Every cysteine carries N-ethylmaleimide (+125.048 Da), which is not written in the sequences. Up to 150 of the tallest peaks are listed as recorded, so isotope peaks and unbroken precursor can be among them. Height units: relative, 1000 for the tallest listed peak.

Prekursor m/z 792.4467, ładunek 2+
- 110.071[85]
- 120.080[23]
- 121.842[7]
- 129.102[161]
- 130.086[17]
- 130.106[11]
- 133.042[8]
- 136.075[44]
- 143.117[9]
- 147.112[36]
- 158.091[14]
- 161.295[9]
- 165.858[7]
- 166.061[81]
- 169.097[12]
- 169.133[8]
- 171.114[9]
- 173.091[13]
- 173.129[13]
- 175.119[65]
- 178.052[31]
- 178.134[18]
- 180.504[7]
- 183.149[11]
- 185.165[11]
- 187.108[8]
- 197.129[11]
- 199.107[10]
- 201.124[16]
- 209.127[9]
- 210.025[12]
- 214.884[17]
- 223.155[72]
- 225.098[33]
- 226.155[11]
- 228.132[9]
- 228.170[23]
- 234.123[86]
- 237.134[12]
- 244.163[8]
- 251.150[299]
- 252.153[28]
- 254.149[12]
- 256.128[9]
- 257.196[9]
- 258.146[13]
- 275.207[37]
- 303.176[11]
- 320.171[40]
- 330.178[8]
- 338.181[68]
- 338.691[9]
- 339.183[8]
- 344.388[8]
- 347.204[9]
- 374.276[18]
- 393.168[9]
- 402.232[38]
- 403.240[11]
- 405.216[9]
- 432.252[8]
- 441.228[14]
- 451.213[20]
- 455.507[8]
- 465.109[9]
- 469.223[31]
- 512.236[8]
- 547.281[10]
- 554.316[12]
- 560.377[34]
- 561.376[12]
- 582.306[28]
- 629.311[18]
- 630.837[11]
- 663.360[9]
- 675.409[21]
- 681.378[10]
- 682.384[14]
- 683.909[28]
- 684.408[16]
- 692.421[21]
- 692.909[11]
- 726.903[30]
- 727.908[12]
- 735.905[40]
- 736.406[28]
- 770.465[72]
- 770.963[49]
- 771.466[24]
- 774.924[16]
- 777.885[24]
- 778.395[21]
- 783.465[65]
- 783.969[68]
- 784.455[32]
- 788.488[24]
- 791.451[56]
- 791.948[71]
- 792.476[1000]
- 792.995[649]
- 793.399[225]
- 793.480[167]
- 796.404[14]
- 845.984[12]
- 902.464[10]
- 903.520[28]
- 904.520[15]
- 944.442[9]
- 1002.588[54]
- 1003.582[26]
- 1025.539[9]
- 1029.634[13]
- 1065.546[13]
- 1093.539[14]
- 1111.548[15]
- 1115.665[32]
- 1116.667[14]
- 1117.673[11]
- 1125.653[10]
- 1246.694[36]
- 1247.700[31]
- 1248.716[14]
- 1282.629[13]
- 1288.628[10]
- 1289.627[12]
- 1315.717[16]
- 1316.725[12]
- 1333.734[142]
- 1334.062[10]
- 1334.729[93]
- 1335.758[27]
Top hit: LHSMIVDLDSVVKK (prob. 99%)
Modified residues: none; Chemical formula: C70H122N18O21S; Intensity explained: 35%; Cleavages seen: 13 of 13; Taxon: Rattus norvegicus; Stretches of unproven order: none
Peaks accounted for:
ion	m/z
imm(H)	110.071
y1-H2O+	129.102
y1-NH3+	130.086
y1-H2O+ M+1	130.106
y1+	147.112
SV-H2O internal	169.097
SV internal	187.108
a2+	223.155
HS internal	225.098
VK internal	228.170
b2+	251.150
b2+ M+1	252.153
y2-H2O+	257.196
y2+	275.207
b3-H2O+	320.171
b3+	338.181
b3+ M+1	339.183
y3+	374.276
a4+	441.228
b4-H2O+	451.213
b4+	469.223
b10-H2O++	547.281
a5+	554.316
y5+	560.377
y5+ M+1	561.376
b5+	582.306
b6-H2O+	663.360
y6+	675.409
b6+	681.378
y13-H2O++	726.903
y13++	735.905
y13++ M+1	736.406
y7-H2O+	770.465
y7-H2O+ M+1	771.466
y7+	788.488
b7+	796.404
y8+	903.520
y8+ M+1	904.520
y9+	1002.588
b10-H2O+	1093.539
b10+	1111.548
y10+	1115.665
y10+ M+1	1116.667
y10+ M+2	1117.673
y11+	1246.694
y11+ M+1	1247.700
y12-H2O+	1315.717
y12-H2O+ M+1	1316.725
y12+	1333.734
y12+ M+1	1334.729

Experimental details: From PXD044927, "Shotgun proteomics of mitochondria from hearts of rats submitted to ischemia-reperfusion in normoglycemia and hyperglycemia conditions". The sample material stems from Rattus norvegicus. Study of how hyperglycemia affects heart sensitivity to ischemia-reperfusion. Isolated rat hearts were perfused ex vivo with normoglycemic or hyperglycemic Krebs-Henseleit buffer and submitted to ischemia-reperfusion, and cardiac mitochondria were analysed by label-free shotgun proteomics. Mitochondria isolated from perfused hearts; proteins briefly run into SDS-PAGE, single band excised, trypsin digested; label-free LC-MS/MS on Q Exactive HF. Sample details: material: cardiac mitochondria; treatment: ex vivo ischemia-reperfusion; medium: hyperglycemic Krebs-Henseleit buffer. Protease: trypsin. Measured on Q Exactive HF.